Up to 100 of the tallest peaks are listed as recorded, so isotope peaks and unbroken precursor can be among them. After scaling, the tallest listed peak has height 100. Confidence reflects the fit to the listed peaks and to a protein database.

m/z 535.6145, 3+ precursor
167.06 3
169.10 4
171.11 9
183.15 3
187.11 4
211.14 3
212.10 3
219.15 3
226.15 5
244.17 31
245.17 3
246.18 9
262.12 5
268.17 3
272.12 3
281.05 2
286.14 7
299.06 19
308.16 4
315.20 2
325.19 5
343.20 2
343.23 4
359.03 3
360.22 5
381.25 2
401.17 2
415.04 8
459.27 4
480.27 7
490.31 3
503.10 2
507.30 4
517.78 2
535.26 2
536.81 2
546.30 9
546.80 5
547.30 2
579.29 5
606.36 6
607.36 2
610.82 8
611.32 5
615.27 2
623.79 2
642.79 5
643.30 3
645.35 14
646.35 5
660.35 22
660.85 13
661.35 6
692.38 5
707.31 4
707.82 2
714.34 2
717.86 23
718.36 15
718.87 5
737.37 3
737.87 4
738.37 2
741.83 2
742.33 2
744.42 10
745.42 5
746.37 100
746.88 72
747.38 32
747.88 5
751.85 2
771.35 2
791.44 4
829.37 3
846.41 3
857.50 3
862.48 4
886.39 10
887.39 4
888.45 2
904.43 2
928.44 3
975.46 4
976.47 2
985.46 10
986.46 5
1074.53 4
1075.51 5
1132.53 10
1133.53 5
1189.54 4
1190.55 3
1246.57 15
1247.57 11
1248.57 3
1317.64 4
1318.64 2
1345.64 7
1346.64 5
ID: IGDVEVRDDVFNVK
Match confidence: 99%
Modified residues: none | Elemental formula: C70H113N19O24 | Calculated mass: 1603.8206 Da | Intensity explained: 52% | Backbone bonds with an ion: 9 of 13 | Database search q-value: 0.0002 | Taxon: Aquifex aeolicus | Order not shown by the fragments: V6-D9, V13-K14
Fragment annotation:
246.18 y2
360.22 y3
507.30 y4
606.36 y5
546.30 y9²⁺
610.82 y10²⁺
660.35 y11²⁺
717.86 y12²⁺
746.37 y13²⁺
171.11 b2
286.14 b3
343.20 y3-NH3
737.37 y13-H2O²⁺
737.87 y13-NH3²⁺
272.12 int(GDV)
401.17 int(GDVE)
546.80 y9²⁺ 13C
547.30 y9²⁺ 13C2
607.36 y5 13C
611.32 y10²⁺ 13C
660.85 y11²⁺ 13C
661.35 y11²⁺ 13C2
718.36 y12²⁺ 13C
718.87 y12²⁺ 13C2
738.37 y13-NH3²⁺ 13C
746.88 y13²⁺ 13C
747.38 y13²⁺ 13C2
747.88 y13²⁺ 13C3

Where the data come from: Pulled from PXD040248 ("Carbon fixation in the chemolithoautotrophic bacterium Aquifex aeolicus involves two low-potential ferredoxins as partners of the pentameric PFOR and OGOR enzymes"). The sample under study is from Aquifex aeolicus. Conditions of this sample: strain: VF5; material: cells; medium: SME mineral medium with thiosulfate under H2/CO2; time: late exponential phase; extract: total protein extract (5% SDS), S-Trap digestion. Digested with trypsin. Data were collected with HCD fragmentation on Q Exactive.